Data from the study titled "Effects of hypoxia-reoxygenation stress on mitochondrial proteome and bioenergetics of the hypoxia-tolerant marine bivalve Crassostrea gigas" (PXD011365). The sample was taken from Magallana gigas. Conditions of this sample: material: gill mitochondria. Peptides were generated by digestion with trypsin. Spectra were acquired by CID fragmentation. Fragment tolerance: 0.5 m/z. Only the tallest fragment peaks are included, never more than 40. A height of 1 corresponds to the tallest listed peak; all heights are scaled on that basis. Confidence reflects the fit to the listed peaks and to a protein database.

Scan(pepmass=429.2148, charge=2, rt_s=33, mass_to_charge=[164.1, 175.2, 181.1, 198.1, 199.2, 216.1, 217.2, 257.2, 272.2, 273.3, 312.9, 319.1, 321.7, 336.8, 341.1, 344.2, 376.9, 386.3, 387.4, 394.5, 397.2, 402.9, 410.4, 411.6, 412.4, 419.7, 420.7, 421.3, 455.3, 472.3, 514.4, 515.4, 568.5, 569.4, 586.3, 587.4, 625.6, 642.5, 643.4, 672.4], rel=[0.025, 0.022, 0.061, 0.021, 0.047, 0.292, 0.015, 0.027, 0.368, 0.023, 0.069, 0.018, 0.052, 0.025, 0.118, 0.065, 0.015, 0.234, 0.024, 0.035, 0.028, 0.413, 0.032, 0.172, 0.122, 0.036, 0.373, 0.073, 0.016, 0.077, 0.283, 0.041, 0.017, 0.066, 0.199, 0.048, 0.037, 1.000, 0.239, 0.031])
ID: SQQQNPR
Confidence: confident, 99%
Modifications: none
Calculated monoisotopic mass: 856.4151 Da
Explained intensity: 71%
Bonds covered: 5 of 6
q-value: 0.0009
Residues the ladder does not order: S1-Q2
Peak labels: 642.5 [y(5)]; 420.7 [p-H2O^2]; 272.2 [y(2)]; 216.1 [b(2)]; 514.4 [y(4)]; 643.4 [y(5) iso1]; 386.3 [y(3)]; 586.3 [b(5)]; 472.3 [b(4)]; 569.4 [b(5)-NH3]; 344.2 [b(3)]; 321.7 [y(5)^2]; 587.4 [b(5) iso1]; 199.2 [b(2)-NH3]; 515.4 [y(4) iso1]; 387.4 [y(3) iso1]; 175.2 [y(1)]; 198.1 [b(2)-H2O]; 455.3 [b(4)-NH3]